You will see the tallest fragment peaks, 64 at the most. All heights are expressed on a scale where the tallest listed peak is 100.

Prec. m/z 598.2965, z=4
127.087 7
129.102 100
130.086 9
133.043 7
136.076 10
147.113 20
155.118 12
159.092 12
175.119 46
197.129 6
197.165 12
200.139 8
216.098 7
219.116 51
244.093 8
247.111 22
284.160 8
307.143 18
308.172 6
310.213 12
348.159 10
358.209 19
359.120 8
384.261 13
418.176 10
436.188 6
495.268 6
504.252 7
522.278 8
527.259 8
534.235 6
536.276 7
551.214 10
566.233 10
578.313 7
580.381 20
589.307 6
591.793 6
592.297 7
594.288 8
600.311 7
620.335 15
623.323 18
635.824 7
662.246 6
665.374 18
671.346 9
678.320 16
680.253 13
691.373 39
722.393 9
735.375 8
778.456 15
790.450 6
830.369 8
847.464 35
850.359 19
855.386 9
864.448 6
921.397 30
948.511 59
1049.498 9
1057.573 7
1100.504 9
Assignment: KLEDDRNSLQAAKAGLEDEC(cam)K (very high)
Chemical formula: C97H164N30O38S
Monoisotopic mass: 2389.1544 Da
Explained intensity: 34%
Backbone bonds with an ion: 11 of 20
Organism: Homo sapiens
Precursor neutral mass: 2389.157 Da
Stretches of unproven order: K1-L9, G15-L16
Fragment annotation: y1-H2O (129.102); y8 (921.397); y1 (147.113); y7 (850.359); y2 (307.143); y5 (680.253); y3-H2O (418.176); y4 (551.214); b12²⁺ (671.346); y9 (1049.498); y1-NH3 (130.086); b13²⁺ (735.375); b9-H2O²⁺ (527.259); b10²⁺ (600.311); b11²⁺ (635.824); imm C(cam) (133.043); b9²⁺ (536.276); b10-NH3²⁺ iso1 (592.297); y3 (436.188); b10-NH3²⁺ (591.793); y5-H2O (662.246)

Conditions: Sample from Homo sapiens. The sample: clinical group: histologically normal; time: fetal; material: ovary; extract: basic reversed-phase peptide fractionation; method: basic reversed-phase fractionation, LTQ Orbitrap Elite; fraction: 21. Enzymatic digestion was performed using trypsin. Dissociation method: HCD.